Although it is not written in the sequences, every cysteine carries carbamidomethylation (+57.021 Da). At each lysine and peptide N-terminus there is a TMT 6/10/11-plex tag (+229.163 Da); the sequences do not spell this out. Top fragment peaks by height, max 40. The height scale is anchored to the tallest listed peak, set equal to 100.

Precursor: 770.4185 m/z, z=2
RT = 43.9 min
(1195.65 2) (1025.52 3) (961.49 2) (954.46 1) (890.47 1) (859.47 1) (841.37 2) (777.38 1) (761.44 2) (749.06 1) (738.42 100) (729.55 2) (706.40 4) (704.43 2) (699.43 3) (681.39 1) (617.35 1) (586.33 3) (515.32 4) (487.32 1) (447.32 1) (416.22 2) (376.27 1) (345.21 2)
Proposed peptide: DAVALCSM(+15.99)AK
Confidence: 99%
Modifications: oxidation on M8
Molecular formula: C59[13C]8H116N14[15N]2O20S2
Theoretical neutral mass: 1538.8202 Da
Error: +1.4 ppm
Explained intensity: 15%
Precursor neutral mass: 1538.822 Da
Residues the ladder does not order: S7-M8
Ions assigned: b1 345.21; y1 376.27; b2 416.22; y2 447.32; a3 487.32; b3 515.32; b4 586.33; b5 699.43; b6 859.47; y7 1025.52

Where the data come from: The sample was taken from Homo sapiens. The sample: run type: fraction series; strain: Jurkat; material: cells; health: T-cell acute lymphoblastic leukemia cell line; time: 4 hours; tmt channels: vehicle (DMSO) x3, ALV1 1 µM, ALV2 1 µM; fraction: 5. The protease used was trypsin. For these measurements the instrument was Orbitrap Fusion Lumos and fragmentation was done by CID. Fragment m/z values are accurate only to about 0.5.